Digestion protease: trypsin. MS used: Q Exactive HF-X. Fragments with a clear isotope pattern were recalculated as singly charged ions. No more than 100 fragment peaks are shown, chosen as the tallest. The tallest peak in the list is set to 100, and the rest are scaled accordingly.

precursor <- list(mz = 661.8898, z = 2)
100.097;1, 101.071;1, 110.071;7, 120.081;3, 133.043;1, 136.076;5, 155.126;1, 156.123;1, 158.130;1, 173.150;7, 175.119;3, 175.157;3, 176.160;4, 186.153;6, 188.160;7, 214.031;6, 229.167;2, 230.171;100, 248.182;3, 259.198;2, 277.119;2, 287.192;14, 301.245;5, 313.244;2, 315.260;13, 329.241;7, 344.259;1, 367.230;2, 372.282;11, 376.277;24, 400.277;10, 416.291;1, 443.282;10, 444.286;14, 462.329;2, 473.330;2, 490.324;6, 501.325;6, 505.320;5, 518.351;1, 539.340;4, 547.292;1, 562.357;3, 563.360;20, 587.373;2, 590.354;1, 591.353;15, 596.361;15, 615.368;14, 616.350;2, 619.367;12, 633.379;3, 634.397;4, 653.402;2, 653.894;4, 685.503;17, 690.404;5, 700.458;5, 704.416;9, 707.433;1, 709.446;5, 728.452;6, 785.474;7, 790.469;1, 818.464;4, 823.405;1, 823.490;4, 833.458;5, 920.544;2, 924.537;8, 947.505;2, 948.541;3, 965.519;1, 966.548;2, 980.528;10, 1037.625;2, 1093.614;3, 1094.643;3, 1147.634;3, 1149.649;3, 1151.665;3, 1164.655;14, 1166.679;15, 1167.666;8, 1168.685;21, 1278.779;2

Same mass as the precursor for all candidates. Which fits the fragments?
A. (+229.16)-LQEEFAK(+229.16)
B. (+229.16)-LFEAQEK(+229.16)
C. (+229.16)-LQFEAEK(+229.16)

Candidate B. b and y ions matched in the spectrum: 3 for A, 11 for B and 5 for C.

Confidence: 99%
Peaks accounted for:
mz,ion
376.277,y1
505.320,y2
633.379,y3
704.416,y4
833.458,y5
980.528,y6
490.324,b2
619.367,b3
690.404,b4
818.464,b5
947.505,b6
615.368,y3-H2O
616.350,y3-NH3
315.260,a1
462.329,a2
790.469,a5
101.071,imm(Q)
120.081,imm(F)
230.171,whole tag